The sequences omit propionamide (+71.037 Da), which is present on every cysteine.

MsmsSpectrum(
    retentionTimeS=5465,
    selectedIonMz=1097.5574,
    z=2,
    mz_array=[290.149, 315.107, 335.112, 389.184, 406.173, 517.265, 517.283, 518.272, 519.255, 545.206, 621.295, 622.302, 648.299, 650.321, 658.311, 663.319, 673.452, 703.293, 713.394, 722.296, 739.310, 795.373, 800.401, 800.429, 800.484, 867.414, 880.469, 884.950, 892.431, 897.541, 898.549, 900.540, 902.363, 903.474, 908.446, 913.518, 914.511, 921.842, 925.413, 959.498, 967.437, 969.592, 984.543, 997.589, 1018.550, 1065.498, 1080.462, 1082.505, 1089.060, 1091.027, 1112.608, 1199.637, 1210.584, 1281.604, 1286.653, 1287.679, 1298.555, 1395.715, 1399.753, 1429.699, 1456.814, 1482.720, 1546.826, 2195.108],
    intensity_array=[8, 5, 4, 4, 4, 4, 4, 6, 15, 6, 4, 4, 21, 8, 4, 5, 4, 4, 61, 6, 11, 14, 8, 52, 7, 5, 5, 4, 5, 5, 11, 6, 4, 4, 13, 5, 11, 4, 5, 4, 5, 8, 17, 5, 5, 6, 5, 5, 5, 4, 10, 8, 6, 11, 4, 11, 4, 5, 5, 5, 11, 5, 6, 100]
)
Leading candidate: NIYQEFLSSQALSPVNIDR (0.99)
Formula: C97H152N26O32; Bond coverage: 12 of 18; Source protein: Regulator of G-protein signaling 14 (RGS14, O43566); Location: 120-138; Precursor neutral mass: 2193.100 Da; Residues whose order the peaks leave open: N1-Q4, P14-V15, N16-I17, D18-R19
Annotation: 290.149 (y2), 517.265 (y4), 519.255 (b4), 648.299 (b5), 713.394 (y6), 795.373 (b6), 800.429 (y7), 908.446 (b7), 913.518 (y8), 984.543 (y9), 1065.498 (b9-NH3), 1082.505 (b9), 1089.060 (prec-NH3++), 1112.608 (y10), 1199.637 (y11), 1210.584 (b10), 1281.604 (b11), 1286.653 (y12), 1399.753 (y13), 1546.826 (y14)

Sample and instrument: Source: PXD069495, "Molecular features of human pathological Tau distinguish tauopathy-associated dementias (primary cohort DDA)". Source organism: Homo sapiens. Sample details: material: cerebral cortex; clinical group: chronic traumatic encephalopathy; extract: sarkosyl-insoluble fraction. Protease used: trypsin. Measurements were performed with timsTOF Pro as the instrument.